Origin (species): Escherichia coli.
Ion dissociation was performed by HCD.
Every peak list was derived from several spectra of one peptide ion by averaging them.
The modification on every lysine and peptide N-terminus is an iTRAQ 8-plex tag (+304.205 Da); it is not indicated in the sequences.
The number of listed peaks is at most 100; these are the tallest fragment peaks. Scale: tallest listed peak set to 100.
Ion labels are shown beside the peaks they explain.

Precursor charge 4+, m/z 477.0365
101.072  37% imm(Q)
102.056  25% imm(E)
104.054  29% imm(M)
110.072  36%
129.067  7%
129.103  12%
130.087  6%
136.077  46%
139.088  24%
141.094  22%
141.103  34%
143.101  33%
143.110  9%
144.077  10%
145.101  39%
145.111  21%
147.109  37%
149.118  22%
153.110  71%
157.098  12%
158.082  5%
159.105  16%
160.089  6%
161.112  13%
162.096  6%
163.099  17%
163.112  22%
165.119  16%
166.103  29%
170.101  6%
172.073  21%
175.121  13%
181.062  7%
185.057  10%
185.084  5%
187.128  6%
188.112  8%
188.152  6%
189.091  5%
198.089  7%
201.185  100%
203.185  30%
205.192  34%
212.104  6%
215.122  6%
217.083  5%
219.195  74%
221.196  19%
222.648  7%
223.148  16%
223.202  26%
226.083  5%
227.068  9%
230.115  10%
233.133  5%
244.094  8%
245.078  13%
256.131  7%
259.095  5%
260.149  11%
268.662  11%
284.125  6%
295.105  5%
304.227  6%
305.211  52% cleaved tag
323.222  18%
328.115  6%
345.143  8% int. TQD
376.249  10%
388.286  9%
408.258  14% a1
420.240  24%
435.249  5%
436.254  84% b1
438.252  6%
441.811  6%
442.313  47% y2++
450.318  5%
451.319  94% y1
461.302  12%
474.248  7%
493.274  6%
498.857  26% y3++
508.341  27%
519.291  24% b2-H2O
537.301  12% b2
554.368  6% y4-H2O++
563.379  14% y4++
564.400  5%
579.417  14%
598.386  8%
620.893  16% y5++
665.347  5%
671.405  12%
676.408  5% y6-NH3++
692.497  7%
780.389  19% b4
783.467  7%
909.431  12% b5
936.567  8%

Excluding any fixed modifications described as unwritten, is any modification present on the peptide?
No.

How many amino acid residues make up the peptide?
Peptide length = 8 residues.

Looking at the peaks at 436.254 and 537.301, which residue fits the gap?
Observed difference: 101.047. Matching residue: threonine (T). Residue mass: 101.048.

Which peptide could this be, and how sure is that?
1. MTQDELKK: 99%